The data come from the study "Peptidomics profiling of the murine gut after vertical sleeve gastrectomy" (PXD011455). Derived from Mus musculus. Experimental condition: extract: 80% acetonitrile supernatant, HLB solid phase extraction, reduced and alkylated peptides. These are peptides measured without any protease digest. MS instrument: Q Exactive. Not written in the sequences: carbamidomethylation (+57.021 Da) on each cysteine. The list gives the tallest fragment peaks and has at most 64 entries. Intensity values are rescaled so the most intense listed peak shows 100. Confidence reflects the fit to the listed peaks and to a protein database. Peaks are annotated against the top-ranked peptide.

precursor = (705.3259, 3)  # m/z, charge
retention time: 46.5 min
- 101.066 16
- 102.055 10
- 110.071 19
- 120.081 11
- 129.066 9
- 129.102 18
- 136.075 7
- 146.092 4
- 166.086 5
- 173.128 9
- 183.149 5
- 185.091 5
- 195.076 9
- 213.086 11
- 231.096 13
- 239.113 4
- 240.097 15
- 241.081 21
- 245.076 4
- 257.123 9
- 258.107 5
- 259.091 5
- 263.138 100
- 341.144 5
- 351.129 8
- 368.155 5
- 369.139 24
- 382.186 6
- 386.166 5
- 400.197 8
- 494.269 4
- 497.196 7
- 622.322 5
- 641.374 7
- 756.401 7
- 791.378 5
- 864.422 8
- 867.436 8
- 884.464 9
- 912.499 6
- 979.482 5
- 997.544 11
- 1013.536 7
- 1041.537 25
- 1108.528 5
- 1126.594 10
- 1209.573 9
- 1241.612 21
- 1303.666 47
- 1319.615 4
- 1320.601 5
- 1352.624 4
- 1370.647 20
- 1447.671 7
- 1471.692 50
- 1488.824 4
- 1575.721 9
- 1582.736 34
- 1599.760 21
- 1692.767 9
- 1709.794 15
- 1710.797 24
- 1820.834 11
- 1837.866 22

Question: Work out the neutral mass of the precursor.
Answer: First m/z − 1.00728, then × 3: 2112.956 Da.

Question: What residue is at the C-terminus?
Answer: Phenylalanine, symbol F.

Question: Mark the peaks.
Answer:
y1 166.086
y2 263.138
y3 400.197
y5 641.374
y6 756.401
y7 884.464
y8 997.544
y9 1126.594
y10 1241.612
y11 1370.647
y12 1471.692
y13 1599.760
b2 259.091
y3-H2O 382.186
y7-NH3 867.436
y13-NH3 1582.736
y13-H2O 2+ 791.378
y14-H2O 1709.794
y14-NH3 1710.797
y15-H2O 1837.866
b2-H2O 241.081
b3-H2O 369.139
b4-H2O 497.196
a1 102.055
a2 231.096
int. EQ-H2O 240.097
int. ED 245.076
int. QQ 257.123
int. EQ 258.107
int. EQQ-H2O 368.155
int. EQQ 386.166
int. DKIH 494.269
immonium H 110.071
immonium F 120.081

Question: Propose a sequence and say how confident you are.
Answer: EEQQQTEDELQDKIHPF
Confidence in the match: almost certain

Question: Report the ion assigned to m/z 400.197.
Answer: m/z 400.197 is assigned as y3, that is, the last 3 residues (HPF), charge 1+.